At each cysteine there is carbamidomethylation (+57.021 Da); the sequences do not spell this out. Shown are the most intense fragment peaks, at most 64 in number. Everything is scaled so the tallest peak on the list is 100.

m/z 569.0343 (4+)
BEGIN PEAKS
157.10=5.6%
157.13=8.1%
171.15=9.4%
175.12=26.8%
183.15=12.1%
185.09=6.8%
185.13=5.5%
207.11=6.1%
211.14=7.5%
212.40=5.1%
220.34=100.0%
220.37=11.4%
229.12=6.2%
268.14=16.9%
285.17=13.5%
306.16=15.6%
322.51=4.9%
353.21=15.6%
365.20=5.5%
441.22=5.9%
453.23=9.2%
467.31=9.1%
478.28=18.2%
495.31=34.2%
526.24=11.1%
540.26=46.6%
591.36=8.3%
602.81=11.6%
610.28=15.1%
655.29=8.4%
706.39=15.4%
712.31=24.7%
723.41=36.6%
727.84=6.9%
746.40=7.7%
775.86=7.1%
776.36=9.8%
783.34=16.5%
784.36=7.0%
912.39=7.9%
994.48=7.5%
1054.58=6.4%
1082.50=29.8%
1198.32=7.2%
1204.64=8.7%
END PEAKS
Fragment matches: 175.12 y1; 306.16 y2; 453.23 y3; 540.26 y4; 655.29 y5; 712.31 y6; 783.34 y7; 912.39 y8; 1082.50 y10; 610.28 y11++; 775.86 y14++; 285.17 b2; 495.31 b4; 723.41 b6; 1054.58 b9; 268.14 b2-NH3; 365.20 b3-NH3; 478.28 b4-NH3; 591.36 b5-NH3; 706.39 b6-NH3; 353.21 b6-H2O++; 157.10 PS-CO internal; 183.15 PL-CO internal; 185.09 PS internal; 211.14 PL internal; 229.12 LD internal; 526.24 PSFHG internal; 776.36 y14++ isotope
First choice: QRPLLDPSFHGLEAGDSFMR
P(correct): 0.99
Elemental formula: C100H153N29O30S
Precursor mass error: +1.0 ppm
Matched intensity: 66%
Backbone bonds with an ion: 13 of 19
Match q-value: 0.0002
Measured neutral mass: 2272.108 Da

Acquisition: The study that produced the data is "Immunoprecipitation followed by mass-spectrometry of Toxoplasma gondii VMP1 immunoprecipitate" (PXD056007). The analysed material came from Toxoplasma gondii RH. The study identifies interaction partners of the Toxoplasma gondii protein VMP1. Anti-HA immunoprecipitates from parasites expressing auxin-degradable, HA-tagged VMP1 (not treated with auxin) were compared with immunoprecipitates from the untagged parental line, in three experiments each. The sample: strain: RH TIR1; material: tachyzoites grown in human foreskin fibroblasts; genotype: VMP1 auxin-inducible degron, HA-tagged; treatment: no auxin (IAA); time: 48 h post-infection; extract: anti-HA immunoprecipitate. Digestion protease: trypsin. MS2 spectra: HCD, acquired on Q Exactive HF.